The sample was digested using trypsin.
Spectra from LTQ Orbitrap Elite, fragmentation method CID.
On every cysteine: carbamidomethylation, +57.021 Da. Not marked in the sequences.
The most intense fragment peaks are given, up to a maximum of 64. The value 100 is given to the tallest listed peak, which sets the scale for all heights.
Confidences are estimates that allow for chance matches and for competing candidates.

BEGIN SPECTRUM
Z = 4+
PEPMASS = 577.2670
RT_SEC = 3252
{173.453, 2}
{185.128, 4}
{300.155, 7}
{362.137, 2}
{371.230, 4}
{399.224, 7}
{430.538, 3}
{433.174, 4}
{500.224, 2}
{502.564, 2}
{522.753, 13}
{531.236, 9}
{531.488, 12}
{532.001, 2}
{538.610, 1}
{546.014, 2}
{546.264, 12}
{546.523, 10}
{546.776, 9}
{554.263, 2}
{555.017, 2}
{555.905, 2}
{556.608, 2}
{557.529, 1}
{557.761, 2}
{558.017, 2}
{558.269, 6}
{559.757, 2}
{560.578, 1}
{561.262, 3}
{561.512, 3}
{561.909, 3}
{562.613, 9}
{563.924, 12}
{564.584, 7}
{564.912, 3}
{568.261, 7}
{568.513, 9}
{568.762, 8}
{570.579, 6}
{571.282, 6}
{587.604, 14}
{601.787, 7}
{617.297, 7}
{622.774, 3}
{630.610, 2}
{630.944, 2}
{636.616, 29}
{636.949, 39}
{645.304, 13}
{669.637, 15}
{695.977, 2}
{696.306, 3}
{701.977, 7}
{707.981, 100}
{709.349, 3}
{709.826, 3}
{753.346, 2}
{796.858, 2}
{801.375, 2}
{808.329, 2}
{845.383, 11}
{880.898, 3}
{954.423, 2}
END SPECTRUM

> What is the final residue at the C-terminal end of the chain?
Residue: arginine (R).

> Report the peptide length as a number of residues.
Its length is 22 residues.

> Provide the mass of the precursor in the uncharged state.
2305.039 Da, calculated as (m/z − 1.00728) × 4.

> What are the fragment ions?
522.753 (y9++), 558.269 (y10++ +A), 601.787 (y11++ +S), 645.304 (y12++ +S), 430.538 (y12+++), 709.826 (y13++ +E), 753.346 (y14++ +S), 502.564 (y14+++), 796.858 (y15++ +S), 845.383 (y16++ +P), 563.924 (y16+++), 880.898 (y17++ +A), 587.604 (y17+++), 954.423 (y18++ +M(ox)), 636.616 (y18+++), 669.637 (y19+++ +V), 707.981 (y20+++ +D), 531.236 (y20++++), 185.128 (b2+ +AI), 300.155 (b3+ +D), 399.224 (b4+ +V), 546.264 (b5+ +M(ox)), 617.297 (b6+ +A), 801.375 (b8+ +PS), 371.230 (a4+), 362.137 (int DVM(ox)), 433.174 (int DVM(ox)A), 531.488 (y20++++ iso1), 636.949 (y18+++ iso1)

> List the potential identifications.
* AIDVM(ox)APSSESSAPSHSMSSRR, probability 99%